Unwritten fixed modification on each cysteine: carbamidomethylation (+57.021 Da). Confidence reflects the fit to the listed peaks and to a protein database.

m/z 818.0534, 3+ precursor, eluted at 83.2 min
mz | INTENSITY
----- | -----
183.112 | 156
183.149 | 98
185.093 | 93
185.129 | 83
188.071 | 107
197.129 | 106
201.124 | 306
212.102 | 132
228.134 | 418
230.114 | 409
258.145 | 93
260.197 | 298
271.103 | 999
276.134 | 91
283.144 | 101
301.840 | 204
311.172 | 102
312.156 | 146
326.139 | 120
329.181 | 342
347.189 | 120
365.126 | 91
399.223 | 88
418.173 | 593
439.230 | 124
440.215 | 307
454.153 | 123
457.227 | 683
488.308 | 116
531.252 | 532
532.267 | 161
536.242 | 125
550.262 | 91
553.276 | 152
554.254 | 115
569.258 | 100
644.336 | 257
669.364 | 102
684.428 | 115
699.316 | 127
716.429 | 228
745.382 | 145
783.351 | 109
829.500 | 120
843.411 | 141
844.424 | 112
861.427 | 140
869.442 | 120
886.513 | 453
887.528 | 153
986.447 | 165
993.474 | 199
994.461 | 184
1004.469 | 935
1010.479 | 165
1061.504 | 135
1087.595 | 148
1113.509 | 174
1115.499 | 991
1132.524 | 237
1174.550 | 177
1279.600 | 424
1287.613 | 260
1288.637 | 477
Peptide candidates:
1) AGVTTMEHM(ox)FEDSNGLLDEVLK (prob. 0.55)
2) AGVTTM(ox)EHMFEDSNGLLDEVLK (prob. 0.30)
Same sequence; the site is what is uncertain.
From protein: Amidohydrolase-related domain-containing protein (SMACR_05765, A0A8S8ZPP5)
Species: Sordaria macrospora
Ion assignments for the leading candidate: y2 260.197, y4 488.308, y6 716.429, y7 829.500, y8 886.513, y10 1087.595, b3 228.134, b4 329.181, b4-18 311.172

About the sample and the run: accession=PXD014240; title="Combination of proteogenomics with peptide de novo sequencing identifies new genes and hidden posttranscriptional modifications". The sample material stems from Sordaria macrospora. Digestion enzyme: trypsin.